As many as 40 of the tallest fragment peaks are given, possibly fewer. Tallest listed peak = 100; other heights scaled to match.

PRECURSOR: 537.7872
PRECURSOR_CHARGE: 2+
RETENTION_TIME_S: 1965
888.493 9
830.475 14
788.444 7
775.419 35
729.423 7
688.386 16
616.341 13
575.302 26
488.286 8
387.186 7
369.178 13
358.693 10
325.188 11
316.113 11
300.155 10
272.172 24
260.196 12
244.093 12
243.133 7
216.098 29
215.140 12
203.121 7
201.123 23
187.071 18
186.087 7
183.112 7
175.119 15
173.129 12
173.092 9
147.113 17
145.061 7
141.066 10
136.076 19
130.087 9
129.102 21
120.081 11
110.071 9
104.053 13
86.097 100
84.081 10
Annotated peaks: 147.113 -> y1 +K, 260.196 -> y2 +I, 575.302 -> y5 +GEE, 688.386 -> y6 +I, 775.419 -> y7 +S, 187.071 -> b2 +AD, 300.155 -> b3 +I, 387.186 -> b4 +S, 129.102 -> y1-H2O, 130.087 -> y1-NH3, 369.178 -> b4-H2O, 173.129 -> int(IS-CO), 183.112 -> int(IS-H2O), 201.123 -> int(IS), 215.140 -> int(EI-CO), 243.133 -> int(EI), 316.113 -> int(GEE), 84.081 -> imm(K-NH3), 86.097 -> imm(L/I)
Call: ADISIGEEIK (confidence 99%)
PTMs: none; Elemental formula: C46H79N11O18; Precursor mass error: -0.6 ppm; Protein: Farnesol dehydrogenase-like (PSYICH_LOCUS7522, A0A9P0CMN1); Protein positions: 66-75; Order taken from the database: A1-D2, G6-E8

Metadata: The biological material was derived from Psylliodes chrysocephalus. Whole bodies of four females pooled, urea/thiourea extraction, chloroform/methanol precipitation, trypsin digestion in RapiGest, C18 StageTip cleanup; nano-LC reversed phase on Q Exactive HF, data-dependent top-10 HCD, label-free quantification in MaxQuant. The sample: material: whole body, adult females (pool of 4). Digest: trypsin. Ions fragmented via HCD.